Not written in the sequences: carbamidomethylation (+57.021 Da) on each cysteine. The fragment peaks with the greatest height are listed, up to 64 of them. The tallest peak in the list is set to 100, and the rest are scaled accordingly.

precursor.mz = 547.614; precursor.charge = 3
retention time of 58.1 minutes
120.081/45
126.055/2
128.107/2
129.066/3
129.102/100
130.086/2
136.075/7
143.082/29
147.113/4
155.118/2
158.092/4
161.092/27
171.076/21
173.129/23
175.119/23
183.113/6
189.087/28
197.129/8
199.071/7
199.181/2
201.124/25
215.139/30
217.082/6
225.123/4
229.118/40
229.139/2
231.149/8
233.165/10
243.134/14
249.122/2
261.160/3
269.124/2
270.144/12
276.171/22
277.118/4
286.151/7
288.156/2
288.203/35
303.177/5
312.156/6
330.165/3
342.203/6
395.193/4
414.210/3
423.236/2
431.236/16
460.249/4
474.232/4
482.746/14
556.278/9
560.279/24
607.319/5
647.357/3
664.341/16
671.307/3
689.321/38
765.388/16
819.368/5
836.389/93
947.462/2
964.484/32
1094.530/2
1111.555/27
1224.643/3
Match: STVEIFKFEEQQR
Match probability: 99%
Molecular formula: C73H113N19O24 | Monoisotopic mass: 1639.8206 Da | Cleavages seen: 11 of 12 | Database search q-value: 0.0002 | Residues whose order the peaks leave open: S1-T2
Interpreted peaks: {"imm F": 120.08, "y1-NH3+": 158.09, "a2+": 161.09, "b2-H2O+": 171.08, "internal-TV-CO": 173.13, "y1+": 175.12, "internal-TV-H2O": 183.11, "b2+": 189.09, "internal-TV": 201.12, "internal-EI-CO": 215.14, "internal-EI-H2O": 225.12, "internal-VE": 229.12, "internal-IF-CO": 233.17, "internal-EI": 243.13, "internal-FE-CO": 249.12, "internal-IF": 261.16, "b3-H2O+": 270.14, "internal-FK": 276.17, "internal-FE": 277.12, "y2-NH3+": 286.15, "b3+": 288.16, "y2+": 303.18, "internal-TVE-H2O": 312.16, "internal-TVE": 330.17, "internal-VEI": 342.20, "y3-NH3+": 414.21, "internal-FKF": 423.24, "y3+": 431.24, "y7-NH3++": 474.23, "y7++": 482.75, "y8++": 556.28, "y4+": 560.28, "y5-H2O+": 671.31, "y5+": 689.32, "y6-NH3+": 819.37, "y6+": 836.39, "y7-NH3+": 947.46, "y7+": 964.48, "y8-NH3+": 1094.53, "y8+": 1111.56, "y9+": 1224.64}

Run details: enzyme=trypsin. Mass spectrometer used: Q Exactive.